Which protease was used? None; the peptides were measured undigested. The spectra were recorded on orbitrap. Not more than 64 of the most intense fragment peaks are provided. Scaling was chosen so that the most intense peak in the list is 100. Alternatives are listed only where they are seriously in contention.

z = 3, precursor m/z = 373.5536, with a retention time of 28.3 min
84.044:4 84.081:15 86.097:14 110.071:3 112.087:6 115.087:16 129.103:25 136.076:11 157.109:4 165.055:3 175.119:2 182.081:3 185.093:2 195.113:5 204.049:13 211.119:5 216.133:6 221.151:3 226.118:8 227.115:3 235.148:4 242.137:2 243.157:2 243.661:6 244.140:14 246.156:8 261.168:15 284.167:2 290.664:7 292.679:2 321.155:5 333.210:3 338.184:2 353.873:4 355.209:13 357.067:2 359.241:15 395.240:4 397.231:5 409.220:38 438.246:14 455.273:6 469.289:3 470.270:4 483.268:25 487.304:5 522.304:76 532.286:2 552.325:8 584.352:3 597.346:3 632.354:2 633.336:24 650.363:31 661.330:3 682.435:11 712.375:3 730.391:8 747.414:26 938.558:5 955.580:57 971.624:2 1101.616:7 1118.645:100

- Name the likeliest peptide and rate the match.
  RSKPQLARY
How sure: firm, 99%
Other possibilities: nothing close

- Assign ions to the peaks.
  y1 = 182.081, y2 = 338.184, y3 = 409.220, y4 = 522.304, y5 = 650.363, y6 = 747.414, b2 = 244.140, b4 = 469.289, b4++ = 235.148, b5 = 597.346, y2-NH3 = 321.155, y5-NH3 = 633.336, y6-NH3 = 730.391, b2-NH3 = 227.115, b3-NH3 = 355.209, b5-NH3++ = 290.664, precursor = 1118.645, imm(Q-NH3) = 84.044, imm(K-NH3) = 84.081, imm(L/I) = 86.097, imm(R-NH3) = 112.087, imm(Y) = 136.076

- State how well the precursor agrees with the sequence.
  m/z calculated: 373.5525. Resulting error: +3.0 ppm.

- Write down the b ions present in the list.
  b2, b4 and b5.